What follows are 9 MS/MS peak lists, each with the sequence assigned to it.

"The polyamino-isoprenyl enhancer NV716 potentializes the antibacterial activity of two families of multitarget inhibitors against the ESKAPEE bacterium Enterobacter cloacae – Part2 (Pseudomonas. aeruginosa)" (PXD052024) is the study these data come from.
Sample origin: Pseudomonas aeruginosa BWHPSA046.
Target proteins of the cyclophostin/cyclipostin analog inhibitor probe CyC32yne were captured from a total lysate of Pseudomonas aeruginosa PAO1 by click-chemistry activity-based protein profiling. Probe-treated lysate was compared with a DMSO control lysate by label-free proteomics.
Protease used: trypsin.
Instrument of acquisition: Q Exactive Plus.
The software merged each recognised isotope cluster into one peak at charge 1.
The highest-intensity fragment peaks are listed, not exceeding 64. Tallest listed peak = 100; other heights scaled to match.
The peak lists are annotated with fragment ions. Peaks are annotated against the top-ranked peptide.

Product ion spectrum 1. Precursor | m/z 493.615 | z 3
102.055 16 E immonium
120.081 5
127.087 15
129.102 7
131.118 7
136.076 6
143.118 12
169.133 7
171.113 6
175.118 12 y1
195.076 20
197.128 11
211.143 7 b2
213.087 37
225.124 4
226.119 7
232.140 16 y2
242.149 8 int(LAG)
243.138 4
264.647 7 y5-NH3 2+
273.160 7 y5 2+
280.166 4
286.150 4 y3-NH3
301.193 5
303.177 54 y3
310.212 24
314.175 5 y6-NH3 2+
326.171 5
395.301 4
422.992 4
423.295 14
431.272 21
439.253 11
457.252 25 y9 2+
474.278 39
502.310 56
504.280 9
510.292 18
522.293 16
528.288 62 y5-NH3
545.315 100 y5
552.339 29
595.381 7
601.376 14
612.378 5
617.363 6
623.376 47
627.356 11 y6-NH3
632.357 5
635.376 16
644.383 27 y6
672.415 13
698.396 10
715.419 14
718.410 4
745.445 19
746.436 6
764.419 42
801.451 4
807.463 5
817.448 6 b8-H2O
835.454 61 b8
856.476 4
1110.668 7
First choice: LPQVQAPTVELAGR
ID confidence: fairly high
Other candidates: n/a
From protein: tRNA U34 carboxymethyltransferase (cmoB, A0ABD7JXW9)
Neutral mass: 1477.823 Da

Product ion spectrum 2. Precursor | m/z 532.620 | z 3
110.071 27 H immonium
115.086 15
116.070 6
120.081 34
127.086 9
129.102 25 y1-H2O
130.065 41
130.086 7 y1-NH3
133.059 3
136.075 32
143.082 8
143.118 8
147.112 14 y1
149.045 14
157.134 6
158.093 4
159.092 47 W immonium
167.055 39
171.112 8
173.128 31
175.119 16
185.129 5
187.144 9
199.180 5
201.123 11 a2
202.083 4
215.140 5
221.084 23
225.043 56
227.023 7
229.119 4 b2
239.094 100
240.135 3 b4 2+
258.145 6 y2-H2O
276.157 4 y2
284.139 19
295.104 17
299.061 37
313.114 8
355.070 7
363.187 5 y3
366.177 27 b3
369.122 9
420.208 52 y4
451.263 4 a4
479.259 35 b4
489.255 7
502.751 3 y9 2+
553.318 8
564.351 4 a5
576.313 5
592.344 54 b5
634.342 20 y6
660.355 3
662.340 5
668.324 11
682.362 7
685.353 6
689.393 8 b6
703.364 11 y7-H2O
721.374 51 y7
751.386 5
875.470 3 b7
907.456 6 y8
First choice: IDHLLPWSTLGSEK
ID confidence: high
Other candidates: n/a
Neutral mass: 1594.838 Da

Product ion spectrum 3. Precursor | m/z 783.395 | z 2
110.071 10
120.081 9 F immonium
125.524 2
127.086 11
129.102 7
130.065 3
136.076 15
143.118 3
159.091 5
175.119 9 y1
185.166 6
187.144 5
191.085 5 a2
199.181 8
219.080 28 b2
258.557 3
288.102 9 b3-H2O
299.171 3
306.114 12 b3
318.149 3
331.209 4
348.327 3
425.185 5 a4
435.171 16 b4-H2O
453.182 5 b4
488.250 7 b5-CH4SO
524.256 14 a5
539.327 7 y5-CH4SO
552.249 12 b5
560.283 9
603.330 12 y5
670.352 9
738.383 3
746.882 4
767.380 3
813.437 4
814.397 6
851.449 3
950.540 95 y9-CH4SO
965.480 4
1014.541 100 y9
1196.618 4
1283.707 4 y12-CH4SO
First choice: M(ox)ASFVPTNVPIAM(ox)R
ID confidence: fairly high
Other candidates: n/a
From protein: 2-heptyl-4(1H)-quinolone synthase subunit PqsC (pqsC, Q9I4X1)
Neutral mass: 1564.775 Da

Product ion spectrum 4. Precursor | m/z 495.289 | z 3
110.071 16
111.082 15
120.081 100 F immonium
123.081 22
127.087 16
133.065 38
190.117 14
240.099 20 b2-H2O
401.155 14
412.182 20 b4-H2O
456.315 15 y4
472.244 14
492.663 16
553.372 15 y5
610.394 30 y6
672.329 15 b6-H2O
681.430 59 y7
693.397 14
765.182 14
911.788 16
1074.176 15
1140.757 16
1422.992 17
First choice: EQATIFLAGPPLVK
ID confidence: fairly high
Other candidates: n/a
Neutral mass: 1482.845 Da

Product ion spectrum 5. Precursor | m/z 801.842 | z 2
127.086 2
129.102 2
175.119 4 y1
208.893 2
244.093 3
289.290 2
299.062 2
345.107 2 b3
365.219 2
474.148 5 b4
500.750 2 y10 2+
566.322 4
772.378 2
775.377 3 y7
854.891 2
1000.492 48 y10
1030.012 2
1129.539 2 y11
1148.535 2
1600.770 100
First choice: DDNEEPGASWAAGQR
ID confidence: fairly high
Other candidates: n/a
Neutral mass: 1601.669 Da

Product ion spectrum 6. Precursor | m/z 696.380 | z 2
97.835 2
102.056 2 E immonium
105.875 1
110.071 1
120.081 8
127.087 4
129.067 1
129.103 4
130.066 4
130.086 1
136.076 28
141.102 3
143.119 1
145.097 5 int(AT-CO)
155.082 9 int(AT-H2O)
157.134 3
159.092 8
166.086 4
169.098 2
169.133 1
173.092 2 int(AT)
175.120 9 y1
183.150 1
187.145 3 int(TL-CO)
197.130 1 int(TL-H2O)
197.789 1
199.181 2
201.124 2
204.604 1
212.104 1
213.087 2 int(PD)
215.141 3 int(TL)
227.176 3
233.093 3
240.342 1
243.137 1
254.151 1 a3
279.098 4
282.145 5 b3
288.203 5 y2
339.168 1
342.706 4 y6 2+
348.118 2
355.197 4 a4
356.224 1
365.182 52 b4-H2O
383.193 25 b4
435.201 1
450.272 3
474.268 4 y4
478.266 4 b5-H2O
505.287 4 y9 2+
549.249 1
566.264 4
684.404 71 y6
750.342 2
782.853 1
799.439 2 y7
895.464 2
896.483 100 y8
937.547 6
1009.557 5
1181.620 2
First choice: (pyro)-QVATLPDPIGEIR
ID confidence: high
Other candidates: n/a
From protein: Gamma-glutamyl phosphate reductase (proA, Q9HX20)
Neutral mass: 1390.745 Da

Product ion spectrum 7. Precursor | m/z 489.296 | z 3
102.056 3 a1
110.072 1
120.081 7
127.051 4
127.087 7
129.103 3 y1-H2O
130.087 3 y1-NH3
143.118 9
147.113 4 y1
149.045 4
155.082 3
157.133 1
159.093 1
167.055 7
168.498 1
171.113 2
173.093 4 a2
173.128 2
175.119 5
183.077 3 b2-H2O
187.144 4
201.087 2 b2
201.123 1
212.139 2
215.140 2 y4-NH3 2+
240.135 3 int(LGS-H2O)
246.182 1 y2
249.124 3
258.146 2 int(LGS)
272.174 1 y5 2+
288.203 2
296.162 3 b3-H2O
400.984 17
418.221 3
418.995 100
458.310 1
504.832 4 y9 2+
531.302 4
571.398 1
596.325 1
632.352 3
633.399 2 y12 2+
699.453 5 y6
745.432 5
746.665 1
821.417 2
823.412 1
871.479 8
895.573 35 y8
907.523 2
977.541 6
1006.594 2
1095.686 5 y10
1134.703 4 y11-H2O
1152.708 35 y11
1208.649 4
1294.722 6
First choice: EALGSLPVRPLSVK
ID confidence: high
Other candidates: n/a
From protein: Recombination-associated protein RdgC (rdgC, Q9HYX7)
Neutral mass: 1464.866 Da

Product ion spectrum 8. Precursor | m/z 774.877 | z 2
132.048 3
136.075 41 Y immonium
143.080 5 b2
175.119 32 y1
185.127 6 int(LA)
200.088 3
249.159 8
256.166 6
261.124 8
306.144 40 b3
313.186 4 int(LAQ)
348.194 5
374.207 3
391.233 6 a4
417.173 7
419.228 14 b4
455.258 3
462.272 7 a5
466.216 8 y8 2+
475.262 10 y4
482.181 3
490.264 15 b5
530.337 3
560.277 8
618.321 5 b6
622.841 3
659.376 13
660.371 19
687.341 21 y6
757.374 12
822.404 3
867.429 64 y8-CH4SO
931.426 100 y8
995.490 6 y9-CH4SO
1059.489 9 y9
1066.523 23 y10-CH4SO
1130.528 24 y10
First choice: AAYLAQPM(ox)PDATQR
ID confidence: high
Other candidates: n/a
From protein: Probable coniferyl aldehyde dehydrogenase (calB, Q9I6C8)
Neutral mass: 1547.739 Da

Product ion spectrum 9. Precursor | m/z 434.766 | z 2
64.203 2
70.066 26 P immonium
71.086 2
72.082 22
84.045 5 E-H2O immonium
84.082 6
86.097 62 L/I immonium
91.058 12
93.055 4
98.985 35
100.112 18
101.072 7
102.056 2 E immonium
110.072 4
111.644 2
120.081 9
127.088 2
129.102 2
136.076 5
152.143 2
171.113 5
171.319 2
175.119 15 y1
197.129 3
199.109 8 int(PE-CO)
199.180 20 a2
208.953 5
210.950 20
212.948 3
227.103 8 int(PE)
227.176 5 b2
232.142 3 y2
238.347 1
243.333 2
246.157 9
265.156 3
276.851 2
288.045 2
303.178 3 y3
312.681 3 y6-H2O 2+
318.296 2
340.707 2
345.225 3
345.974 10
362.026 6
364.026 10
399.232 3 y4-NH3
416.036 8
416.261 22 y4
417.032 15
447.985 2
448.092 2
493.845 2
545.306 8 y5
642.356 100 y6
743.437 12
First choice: LLPELAGR
ID confidence: high
Other candidates: n/a
Neutral mass: 867.517 Da